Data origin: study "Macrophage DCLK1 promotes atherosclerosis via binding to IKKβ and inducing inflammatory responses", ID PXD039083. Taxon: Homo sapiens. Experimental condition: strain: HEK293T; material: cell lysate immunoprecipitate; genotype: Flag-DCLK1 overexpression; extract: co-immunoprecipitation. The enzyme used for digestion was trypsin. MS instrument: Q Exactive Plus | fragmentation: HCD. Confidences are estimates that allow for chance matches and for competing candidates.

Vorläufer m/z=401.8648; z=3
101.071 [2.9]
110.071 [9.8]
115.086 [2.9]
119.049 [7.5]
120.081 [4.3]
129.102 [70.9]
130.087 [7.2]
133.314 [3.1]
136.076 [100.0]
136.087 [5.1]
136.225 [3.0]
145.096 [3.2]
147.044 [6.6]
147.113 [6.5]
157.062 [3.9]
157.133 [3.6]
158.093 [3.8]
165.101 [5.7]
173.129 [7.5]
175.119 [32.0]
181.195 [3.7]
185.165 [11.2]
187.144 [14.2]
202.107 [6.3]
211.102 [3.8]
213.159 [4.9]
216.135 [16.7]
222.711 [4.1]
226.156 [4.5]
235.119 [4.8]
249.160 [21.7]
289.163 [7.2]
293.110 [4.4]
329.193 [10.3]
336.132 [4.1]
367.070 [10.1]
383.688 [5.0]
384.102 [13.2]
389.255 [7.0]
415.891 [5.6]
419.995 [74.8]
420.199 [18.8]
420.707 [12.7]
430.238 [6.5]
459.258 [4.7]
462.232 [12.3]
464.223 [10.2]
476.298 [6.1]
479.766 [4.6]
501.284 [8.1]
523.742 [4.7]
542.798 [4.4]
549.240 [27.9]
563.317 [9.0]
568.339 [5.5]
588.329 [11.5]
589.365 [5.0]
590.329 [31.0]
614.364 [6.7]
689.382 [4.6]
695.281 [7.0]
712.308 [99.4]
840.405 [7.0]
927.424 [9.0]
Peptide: YISKYEMNR
Certainty: 0.99
Calculated monoisotopic mass: 1202.5754 Da | Precursor mass error: -2.3 ppm | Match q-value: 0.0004 | Taxon: Bos taurus | Order not fixed by the main ion series: Y1-I2
Peaks accounted for: 136.076 (immonium Y), 712.308 (y5+), 175.119 (y1+), 549.240 (y4+), 249.160 (a2+), 420.199 (y3+), 216.135 (internal-SK), 420.707 (y6++), 464.223 (y7++), 927.424 (y7+), 289.163 (y2+), 695.281 (y5-NH3+), 840.405 (y6+), 383.688 (b6-H2O++), 158.093 (y1-NH3+)